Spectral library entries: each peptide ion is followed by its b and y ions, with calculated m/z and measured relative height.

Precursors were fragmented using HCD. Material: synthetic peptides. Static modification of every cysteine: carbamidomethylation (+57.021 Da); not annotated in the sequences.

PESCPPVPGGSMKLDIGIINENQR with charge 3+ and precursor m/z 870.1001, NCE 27
[175.119,2] = y1
[227.103,31] = b2
[314.135,13] = b3
[417.220,5] = y3
[474.165,30] = b4
[546.263,1] = y4
[571.218,6] = b5
[660.306,12] = y5
[668.271,1] = b6
[706.896,2] = y12(2+)
[719.347,5] = b14(2+)
[767.339,36] = b7
[773.390,17] = y6
[776.860,11] = b15(2+)
[833.402,2] = b16(2+)
[861.913,2] = b17(2+)
[872.954,2] = y16(2+)
[886.474,7] = y7
[921.481,73] = y17(2+)
[943.496,31] = y8
[971.015,4] = y18(2+)
[1019.541,14] = y19(2+)
[1056.580,17] = y9
[1068.068,100] = y20(2+)
[1148.083,5] = y21(2+)
[1171.607,14] = y10
[1191.599,12] = y22(2+)
[1196.507,2] = b12
[1256.120,4] = y23(2+)
[1284.691,11] = y11
[1324.602,2] = b13
[1412.786,2] = y12
[1841.954,5] = y17

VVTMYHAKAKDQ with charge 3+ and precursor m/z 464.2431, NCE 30
[147.076,22] = y1
[199.144,19] = b2
[262.103,10] = y2
[300.192,1] = b3
[390.198,5] = y3
[399.217,17] = y7(2+)
[461.235,7] = y4
[480.749,27] = y8(2+)
[546.269,16] = y9(2+)
[596.793,100] = y10(2+)
[646.327,19] = y11(2+)
[660.367,19] = y6
[797.426,12] = y7
[960.490,8] = y8

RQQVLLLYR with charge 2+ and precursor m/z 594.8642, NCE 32
[175.119,100] = y1
[256.651,5] = b4(2+)
[285.167,5] = b2
[313.193,9] = b5(2+)
[338.182,10] = y2
[369.735,7] = b6(2+)
[413.226,7] = b3
[426.277,2] = b7(2+)
[451.266,10] = y3
[507.808,5] = b8(2+)
[512.294,13] = b4
[564.350,11] = y4
[625.378,32] = b5
[677.434,14] = y5
[738.462,56] = b6
[776.503,14] = y6
[851.546,61] = b7
[904.561,22] = y7
[1014.609,44] = b8
[1032.620,46] = y8

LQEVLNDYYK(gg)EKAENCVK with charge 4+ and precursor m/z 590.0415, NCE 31
[136.075,65] = imm Y
[147.113,9] = y1
[242.150,42] = b2
[246.181,5] = y2
[371.193,25] = b3
[406.212,6] = y3
[407.208,2] = y9(3+)
[424.718,4] = y7(2+)
[461.563,3] = y10(3+)
[470.261,32] = b4
[489.240,5] = y8(2+)
[515.917,4] = y11(3+)
[520.255,10] = y4
[554.259,4] = y12(3+)
[583.345,10] = b5
[592.274,4] = y13(3+)
[610.309,42] = y9(2+)
[629.968,5] = y14(3+)
[649.297,9] = y5
[651.318,2] = b15(3+)
[691.840,100] = y10(2+)
[697.388,2] = b6
[720.334,17] = y6
[737.684,4] = b17(3+)
[773.372,54] = y11(2+)
[812.415,13] = b7
[830.885,54] = y12(2+)
[848.429,10] = y7
[887.907,60] = y13(2+)
[944.449,30] = y14(2+)
[977.472,13] = y8
[993.983,5] = y15(2+)
[1219.610,4] = y9

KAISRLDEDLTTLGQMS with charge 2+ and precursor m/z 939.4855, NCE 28
[237.090,25] = y2
[313.223,6] = b3
[365.149,10] = y3
[422.170,7] = y4
[514.772,7] = b9(2+)
[535.254,9] = y5
[571.314,9] = b10(2+)
[621.838,12] = b11(2+)
[672.362,52] = b12(2+)
[728.904,50] = b13(2+)
[757.415,20] = b14(2+)
[784.468,16] = b7
[821.444,100] = b15(2+)
[886.964,46] = b16(2+)
[913.510,11] = b8
[1028.537,23] = b9
[1141.621,26] = b10
[1242.669,16] = b11
[1343.717,10] = b12
[1456.801,13] = b13
[1513.822,7] = b14

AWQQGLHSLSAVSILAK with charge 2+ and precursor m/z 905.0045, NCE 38
[147.113,100] = y1
[218.150,86] = y2
[258.124,61] = b2
[331.234,49] = y3
[386.182,14] = b3
[554.780,12] = b10(2+)
[571.262,15] = b5
[684.346,11] = b6
[821.405,20] = b7
[1021.521,16] = b9
[1108.553,14] = b10
[1125.663,15] = y11
[1179.591,22] = b11
[1278.659,31] = b12

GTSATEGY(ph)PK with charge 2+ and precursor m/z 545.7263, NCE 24
[147.113,1] = y1
[159.076,35] = b2
[244.166,30] = y2
[246.108,4] = b3
[317.146,11] = b4
[387.657,16] = y6(2+)
[418.193,8] = b5
[423.176,3] = y7(2+)
[466.692,35] = y8(2+)
[487.195,8] = y3
[517.216,5] = y9(2+)
[544.217,57] = y4
[547.236,5] = b6
[604.257,1] = b7
[673.259,37] = y5
[774.307,100] = y6
[845.344,33] = y7
[847.287,7] = b8
[932.376,65] = y8

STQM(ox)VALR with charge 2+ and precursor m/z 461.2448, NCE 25
[175.119,26] = y1
[189.087,41] = b2
[288.203,26] = y2
[303.176,2] = y5(2+)
[317.146,8] = b3
[359.240,65] = y3
[367.205,76] = y6(2+)
[417.729,35] = y7(2+)
[458.309,57] = y4
[464.181,19] = b4
[563.249,6] = b5
[605.344,93] = y5
[634.286,4] = b6
[733.403,100] = y6
[747.371,3] = b7
[834.450,1] = y7

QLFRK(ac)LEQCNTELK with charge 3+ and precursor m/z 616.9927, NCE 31
[147.113,60] = y1
[242.150,14] = b2
[260.197,46] = y2
[389.239,4] = y3
[446.713,4] = y7(2+)
[490.287,14] = y4
[545.319,73] = b4
[604.330,23] = y5
[730.880,16] = y11(2+)
[764.361,57] = y6
[795.391,5] = b12(2+)
[804.414,100] = y12(2+)
[860.956,22] = y13(2+)
[892.419,33] = y7
[957.552,21] = b7
[1021.462,32] = y8

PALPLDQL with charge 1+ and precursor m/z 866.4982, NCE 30
[169.097,16] = b2
[260.160,6] = y2
[282.181,20] = b3
[375.187,11] = y3
[379.234,11] = b4
[492.318,7] = b5
[585.324,100] = y5
[607.345,12] = b6
[698.408,16] = y6
[735.404,5] = b7

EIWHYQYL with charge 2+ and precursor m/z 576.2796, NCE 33
[132.102,96] = y1
[243.134,13] = b2
[295.165,87] = y2
[566.272,53] = b4
[723.346,12] = y5
[729.336,84] = b5
[857.394,100] = b6
[909.425,21] = y6
[1020.457,13] = b7

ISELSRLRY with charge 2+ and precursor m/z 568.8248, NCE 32
[182.081,22] = y1
[201.123,36] = b2
[330.166,20] = b3
[338.182,9] = y2
[347.703,6] = y5(2+)
[404.245,68] = y6(2+)
[443.250,4] = b4
[451.266,21] = y3
[468.767,16] = y7(2+)
[478.288,100] = b8(2+)
[512.283,51] = y8(2+)
[686.383,16] = b6
[694.399,6] = y5
[799.467,7] = b7
[936.526,5] = y7
[1023.558,10] = y8

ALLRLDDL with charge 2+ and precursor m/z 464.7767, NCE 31
[132.102,18] = y1
[185.128,17] = b2
[247.129,8] = y2
[454.314,8] = b4
[567.398,2] = b5
[631.341,25] = y5
[682.425,17] = b6
[744.425,100] = y6
[797.452,46] = b7
[857.509,12] = y7